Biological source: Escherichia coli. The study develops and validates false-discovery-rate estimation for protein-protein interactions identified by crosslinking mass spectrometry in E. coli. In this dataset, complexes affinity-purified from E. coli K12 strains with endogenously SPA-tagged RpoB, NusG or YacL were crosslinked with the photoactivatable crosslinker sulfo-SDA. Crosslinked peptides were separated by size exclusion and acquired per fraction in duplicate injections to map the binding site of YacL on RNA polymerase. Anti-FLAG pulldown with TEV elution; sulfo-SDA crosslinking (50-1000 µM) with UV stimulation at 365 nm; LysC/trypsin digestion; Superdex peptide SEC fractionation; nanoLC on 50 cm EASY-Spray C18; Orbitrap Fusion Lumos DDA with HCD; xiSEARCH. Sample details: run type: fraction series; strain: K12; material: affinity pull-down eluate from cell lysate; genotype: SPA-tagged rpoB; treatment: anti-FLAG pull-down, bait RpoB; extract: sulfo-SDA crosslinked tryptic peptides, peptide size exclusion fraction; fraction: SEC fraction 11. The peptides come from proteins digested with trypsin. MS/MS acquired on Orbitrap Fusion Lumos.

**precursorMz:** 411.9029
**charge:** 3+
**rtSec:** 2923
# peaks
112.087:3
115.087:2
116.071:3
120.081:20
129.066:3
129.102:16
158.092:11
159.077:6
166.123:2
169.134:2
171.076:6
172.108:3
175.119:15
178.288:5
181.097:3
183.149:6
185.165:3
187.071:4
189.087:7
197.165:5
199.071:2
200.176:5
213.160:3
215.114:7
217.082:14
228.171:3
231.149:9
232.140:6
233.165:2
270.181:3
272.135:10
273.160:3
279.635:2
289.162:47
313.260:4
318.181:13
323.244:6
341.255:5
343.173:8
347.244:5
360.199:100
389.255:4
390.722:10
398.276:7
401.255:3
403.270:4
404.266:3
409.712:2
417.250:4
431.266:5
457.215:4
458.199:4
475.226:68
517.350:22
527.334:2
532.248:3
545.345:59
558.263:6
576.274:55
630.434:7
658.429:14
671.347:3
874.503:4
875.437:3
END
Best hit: KVLGFITDAGGR
Probability: 99%
Theoretical neutral mass: 1232.6877 Da | Precursor mass error: -0.7 ppm | Stretches of unproven order: K1-V2
Peak identities:
175.119: y1 +R
232.140: y2 +G
289.162: y3 +G
360.199: y4 +A
475.226: y5 +D
576.274: y6 +T
228.171: b2 +KV
341.255: b3 +L
398.276: b4 +G
545.345: b5 +F
658.429: b6 +I
874.503: b8 +TD
158.092: y1-NH3
215.114: y2-NH3
272.135: y3-NH3
343.173: y4-NH3
457.215: y5-H2O
458.199: y5-NH3
558.263: y6-H2O
279.635: y6-H2O(2+)
671.347: y7-H2O
409.712: y8-H2O(2+)
875.437: y9-H2O
323.244: b3-H2O
527.334: b5-H2O
200.176: a2
313.260: a3
517.350: a5
630.434: a6
129.066: int. AG
159.077: int. DA-CO
185.165: int. VL-CO
187.071: int. DA
189.087: int. TD-CO
199.071: int. TD-H2O
213.160: int. VL
217.082: int. TD
270.181: int. VLG
318.181: int. LGF
417.250: int. VLGF
431.266: int. LGFI
112.087: imm(R-NH3)
120.081: imm(F)